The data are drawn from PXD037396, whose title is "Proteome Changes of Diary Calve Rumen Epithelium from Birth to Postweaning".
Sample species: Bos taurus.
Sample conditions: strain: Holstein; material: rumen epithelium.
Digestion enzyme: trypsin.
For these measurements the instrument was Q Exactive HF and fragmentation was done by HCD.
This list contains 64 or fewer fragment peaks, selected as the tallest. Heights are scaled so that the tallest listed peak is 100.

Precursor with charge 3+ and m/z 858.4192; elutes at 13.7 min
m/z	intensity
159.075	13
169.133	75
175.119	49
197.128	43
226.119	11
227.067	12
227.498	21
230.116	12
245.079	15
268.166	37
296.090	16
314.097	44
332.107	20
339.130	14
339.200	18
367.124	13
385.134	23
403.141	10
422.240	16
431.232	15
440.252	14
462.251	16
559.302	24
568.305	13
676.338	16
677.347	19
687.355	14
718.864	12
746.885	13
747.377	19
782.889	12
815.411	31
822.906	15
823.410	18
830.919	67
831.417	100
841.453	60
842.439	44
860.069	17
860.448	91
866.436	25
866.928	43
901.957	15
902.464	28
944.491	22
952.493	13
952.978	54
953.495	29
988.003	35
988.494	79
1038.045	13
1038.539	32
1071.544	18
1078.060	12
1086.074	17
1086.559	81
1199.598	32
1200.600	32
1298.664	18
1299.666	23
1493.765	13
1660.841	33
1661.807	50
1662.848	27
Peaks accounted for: [(175.12, "y1 +R"), (431.23, "y3 +QQ"), (559.30, "y4 +Q"), (687.36, "y5 +Q"), (815.41, "y6 +Q"), (1071.54, "y8 +QQ"), (1199.60, "y9 +Q"), (1298.66, "y10 +V"), (746.89, "y12++ +GH"), (1660.84, "y14 +PA"), (830.92, "y14++"), (866.44, "y15++ +A"), (901.96, "y16++ +A"), (952.49, "y17++ +T"), (988.00, "y18++ +A"), (1086.07, "y20++ +PV"), (245.08, "b2 +ED"), (332.11, "b3 +S"), (403.14, "b4 +A"), (227.07, "b2-H2O"), (314.10, "b3-H2O"), (385.13, "b4-H2O"), (226.12, "int PAG"), (268.17, "int APV"), (440.25, "int PVATA"), (462.25, "int PAGHV"), (831.42, "y14++ isotope"), (902.46, "y16++ isotope"), (1200.60, "y9 isotope"), (1299.67, "y10 isotope")]
Call: EDSAPVATAAPAGHVQQQQQQQQR
Confidence: 0.99
Chemical formula: C105H169N37O39 | Theoretical neutral mass: 2572.2378 Da | Bonds covered: 17 of 23 | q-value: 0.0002 | Protein's organism: Bos taurus | Neutral mass: 2572.236 Da